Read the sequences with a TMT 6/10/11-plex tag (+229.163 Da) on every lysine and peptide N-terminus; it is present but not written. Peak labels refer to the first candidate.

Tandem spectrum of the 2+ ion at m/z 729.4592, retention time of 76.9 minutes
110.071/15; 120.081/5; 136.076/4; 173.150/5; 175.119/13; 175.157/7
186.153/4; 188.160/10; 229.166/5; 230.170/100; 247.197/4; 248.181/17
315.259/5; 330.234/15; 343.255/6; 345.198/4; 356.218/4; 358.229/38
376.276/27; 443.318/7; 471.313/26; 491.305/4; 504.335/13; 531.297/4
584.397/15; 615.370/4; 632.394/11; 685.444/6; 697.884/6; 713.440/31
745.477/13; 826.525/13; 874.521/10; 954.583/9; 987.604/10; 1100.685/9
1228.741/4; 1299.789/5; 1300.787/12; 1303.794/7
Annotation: 376.276 [y1], 504.335 [y2], 632.394 [y3], 745.477 [y4], 874.521 [y5], 987.604 [y6], 1100.685 [y7], 358.229 [b1], 471.313 [b2], 584.397 [b3], 713.440 [b4], 826.525 [b5], 954.583 [b6], 615.370 [y3-NH3], 330.234 [a1], 443.318 [a2], 685.444 [a4], 356.218 [internal LLE], 230.170 [cleaved tag]
Best candidate: QLLELQQK (very high, 99%)
Theoretical neutral mass: 1456.9019 Da | Mass error: +1.3 ppm | Bond coverage: 7 of 7 | Protein match: Pre-mRNA cleavage complex 2 protein Pcf11 (PCF11, O94913) | Location: 214-221 | Measured neutral mass: 1456.904 Da

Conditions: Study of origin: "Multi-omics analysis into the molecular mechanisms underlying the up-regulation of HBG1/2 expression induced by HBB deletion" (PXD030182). In terms of species, the sample is from Homo sapiens. The sample: strain: HUDEP2; material: cells; mixed conditions: wild type and HBB knockout. enzyme=trypsin. Instrument used: LTQ Orbitrap. Fragmentation used: HCD.